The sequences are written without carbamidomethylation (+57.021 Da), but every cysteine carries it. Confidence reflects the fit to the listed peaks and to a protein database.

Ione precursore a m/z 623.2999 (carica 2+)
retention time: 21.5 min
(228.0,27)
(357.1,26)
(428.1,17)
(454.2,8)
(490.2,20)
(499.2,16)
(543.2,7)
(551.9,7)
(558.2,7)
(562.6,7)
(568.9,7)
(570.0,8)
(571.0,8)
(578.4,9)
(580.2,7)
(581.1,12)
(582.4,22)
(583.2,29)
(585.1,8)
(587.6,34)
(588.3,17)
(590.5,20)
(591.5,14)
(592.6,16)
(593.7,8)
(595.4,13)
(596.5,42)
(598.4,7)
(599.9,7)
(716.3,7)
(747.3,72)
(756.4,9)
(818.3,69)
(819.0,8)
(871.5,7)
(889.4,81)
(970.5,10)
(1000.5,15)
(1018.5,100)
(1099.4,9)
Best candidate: AK[Formyl]EAAEQDVEK - likely; [Formyl]-AKEAAEQDVEK - long shot
Same sequence; the site is what is uncertain.
Fragment annotation for the first candidate: y9 at 1018.5, y8 at 889.4, y6 at 747.3, y7 at 818.3, y10++ at 587.6, b2 at 228.0, b3 at 357.1, y4 at 490.2, b4 at 428.1, b5 at 499.2, y9-H2O at 1000.5, b9 at 970.5, b10 at 1099.4, b7 at 756.4

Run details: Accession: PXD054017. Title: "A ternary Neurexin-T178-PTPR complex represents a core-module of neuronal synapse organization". Species listed for the study: Mus musculus and Rattus norvegicus. Recorded for this sample: material: brain membrane fraction; treatment: affinity purification with anti-GBRG2; method: Orbitrap Elite, CID top10. Enzyme used for proteolysis: trypsin. Low-resolution MS/MS; allow 0.5 m/z on fragment masses.